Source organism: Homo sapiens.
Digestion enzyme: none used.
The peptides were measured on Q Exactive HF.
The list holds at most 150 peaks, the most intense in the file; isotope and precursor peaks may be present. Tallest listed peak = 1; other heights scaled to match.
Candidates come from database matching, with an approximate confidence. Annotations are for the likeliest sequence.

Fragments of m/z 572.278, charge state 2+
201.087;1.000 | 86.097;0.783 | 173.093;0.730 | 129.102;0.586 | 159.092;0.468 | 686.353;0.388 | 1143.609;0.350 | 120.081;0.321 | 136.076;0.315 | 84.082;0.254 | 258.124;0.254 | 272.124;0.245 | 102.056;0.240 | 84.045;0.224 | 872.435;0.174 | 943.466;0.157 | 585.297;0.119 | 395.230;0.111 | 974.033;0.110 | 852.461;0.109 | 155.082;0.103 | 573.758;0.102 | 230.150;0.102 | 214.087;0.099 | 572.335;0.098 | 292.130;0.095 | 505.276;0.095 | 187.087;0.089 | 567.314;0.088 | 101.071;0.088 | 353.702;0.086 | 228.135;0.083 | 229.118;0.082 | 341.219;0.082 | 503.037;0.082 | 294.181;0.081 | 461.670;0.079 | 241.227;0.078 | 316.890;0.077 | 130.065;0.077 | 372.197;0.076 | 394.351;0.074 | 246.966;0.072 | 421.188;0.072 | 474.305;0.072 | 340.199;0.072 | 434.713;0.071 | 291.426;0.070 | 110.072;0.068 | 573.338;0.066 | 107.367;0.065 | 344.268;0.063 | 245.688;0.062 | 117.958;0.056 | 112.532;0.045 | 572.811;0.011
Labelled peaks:
mz,ion
294.181,y2 +KF
395.230,y3 +T
686.353,y5 +YQ
872.435,y6 +W
943.466,y7 +A
201.087,b2 +AE
272.124,b3 +A
505.276,y4-H2O
173.093,a2
230.150,int TK
258.124,int AW
292.130,int YQ
421.188,int AWY
84.045,imm(E-H2O)
84.082,imm(K-NH3)
101.071,imm(Q)
102.056,imm(E)
120.081,imm(F)
136.076,imm(Y)
159.092,imm(W)
Putative peptide: AEAWYQTKF
Confidence in the match: 0.99
Modifications: none | Explained intensity: 56% | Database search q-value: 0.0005 | Source protein: Keratin, type II cytoskeletal 7 (KRT7, P08729) | Species: Homo sapiens | Measured neutral mass: 1142.541 Da | Order not shown by the fragments: A1-E2, Y5-Q6, K8-F9